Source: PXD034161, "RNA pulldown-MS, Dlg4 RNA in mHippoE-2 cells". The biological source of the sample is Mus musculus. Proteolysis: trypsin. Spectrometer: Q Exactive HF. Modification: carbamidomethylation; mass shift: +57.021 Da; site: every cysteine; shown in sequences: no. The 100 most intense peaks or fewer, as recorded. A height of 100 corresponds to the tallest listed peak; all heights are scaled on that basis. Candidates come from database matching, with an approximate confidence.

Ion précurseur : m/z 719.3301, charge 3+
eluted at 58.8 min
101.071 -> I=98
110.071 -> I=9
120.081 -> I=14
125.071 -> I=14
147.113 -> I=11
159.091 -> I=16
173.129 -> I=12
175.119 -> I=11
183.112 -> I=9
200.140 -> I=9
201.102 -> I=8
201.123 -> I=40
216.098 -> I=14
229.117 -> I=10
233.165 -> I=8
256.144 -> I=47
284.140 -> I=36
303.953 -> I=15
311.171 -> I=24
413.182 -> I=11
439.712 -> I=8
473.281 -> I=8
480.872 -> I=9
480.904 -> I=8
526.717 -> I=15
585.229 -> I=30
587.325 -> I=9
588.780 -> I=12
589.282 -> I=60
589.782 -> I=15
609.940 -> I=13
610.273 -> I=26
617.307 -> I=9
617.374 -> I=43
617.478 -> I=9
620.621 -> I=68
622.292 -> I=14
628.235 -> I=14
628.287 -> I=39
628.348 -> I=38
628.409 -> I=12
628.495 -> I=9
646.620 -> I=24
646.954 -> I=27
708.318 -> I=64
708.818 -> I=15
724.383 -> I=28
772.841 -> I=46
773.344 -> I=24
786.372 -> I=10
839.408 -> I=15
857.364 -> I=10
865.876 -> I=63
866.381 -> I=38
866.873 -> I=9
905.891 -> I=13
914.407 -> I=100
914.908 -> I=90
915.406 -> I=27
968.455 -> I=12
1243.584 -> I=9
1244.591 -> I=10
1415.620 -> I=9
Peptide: LSQPWEGDFQEDHNANLR [very strong, 99%]
PTMs: none
Molecular formula: C93H134N28O32
Theoretical neutral mass: 2154.9719 Da
Precursor mass error: -1.6 ppm
Intensity explained: 66%
Backbone bonds with an ion: 12 of 17
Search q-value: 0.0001
Precursor neutral mass: 2154.968 Da
Stretches of unproven order: L1-S2, G7-D8, F9-Q10, A15-L17
Labelled peaks:
* 914.407 = y15^2+
* 101.071 = imm. Q
* 914.908 = y15^2+ M+1
* 708.318 = y12^2+
* 865.876 = y14^2+
* 256.144 = internal-PW-28
* 772.841 = y13^2+
* 201.123 = b2
* 866.381 = y14^2+ M+1
* 284.140 = internal-PW
* 585.229 = internal-PWEGD
* 724.383 = y6
* 915.406 = y15^2+ M+2
* 610.273 = y15^3+ M+1
* 773.344 = y13^2+ M+1
* 311.171 = b3-18
* 159.091 = imm. W
* 708.818 = y12^2+ M+1
* 839.408 = y7
* 622.292 = y10^2+
* 120.081 = imm. F
* 216.098 = internal-SQ
* 609.940 = y15^3+
* 905.891 = y15-17^2+
* 968.455 = y8
* 173.129 = a2
* 175.119 = y1
* 413.182 = internal-PWE
* 1244.591 = y10 M+1
* 857.364 = y14-17^2+
* 110.071 = imm. H
* 183.112 = b2-18
* 1243.584 = y10
* 1415.620 = y12
* 587.325 = y5
* 473.281 = y4